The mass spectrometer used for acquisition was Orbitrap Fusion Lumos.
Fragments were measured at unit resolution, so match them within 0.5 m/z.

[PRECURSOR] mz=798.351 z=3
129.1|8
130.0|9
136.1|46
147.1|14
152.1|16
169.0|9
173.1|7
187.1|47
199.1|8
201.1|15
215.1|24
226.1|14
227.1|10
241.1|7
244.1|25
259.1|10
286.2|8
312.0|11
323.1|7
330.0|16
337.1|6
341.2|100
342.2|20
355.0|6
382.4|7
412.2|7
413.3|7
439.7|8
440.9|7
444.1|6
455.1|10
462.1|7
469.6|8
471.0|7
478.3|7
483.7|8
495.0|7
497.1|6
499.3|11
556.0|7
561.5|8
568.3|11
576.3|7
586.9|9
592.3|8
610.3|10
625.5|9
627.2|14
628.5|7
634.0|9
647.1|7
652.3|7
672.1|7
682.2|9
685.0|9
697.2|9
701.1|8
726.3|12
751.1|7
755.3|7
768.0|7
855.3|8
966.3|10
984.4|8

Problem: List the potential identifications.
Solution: DVAEGNVS(ph)DLEAEEEVQSAPPK
How sure: 99%

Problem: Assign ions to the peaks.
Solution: 147.1 (y1), 244.1 (y2), 341.2 (y3), 412.2 (y4), 499.3 (y5), 627.2 (y6), 726.3 (y7), 984.4 (y9), 215.1 (b2), 286.2 (b3), 129.1 (y1-18), 130.0 (y1-17), 226.1 (y2-18), 323.1 (y3-18), 610.3 (y6-17), 568.3 (b6-18), 187.1 (a2)

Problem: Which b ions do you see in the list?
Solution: b2 and b3.

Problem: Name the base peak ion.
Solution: The ion at m/z 341.2 is y3, corresponding to the last 3 residues (PPK), charge 1+.

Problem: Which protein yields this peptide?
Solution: TELO2-interacting protein 1 homolog (Tti1, Q91V83), residues 816 to 837.

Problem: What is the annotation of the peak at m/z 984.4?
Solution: Assignment for m/z 984.4: y9, i.e. the last 9 residues (EEVQSAPPK), charge 1+.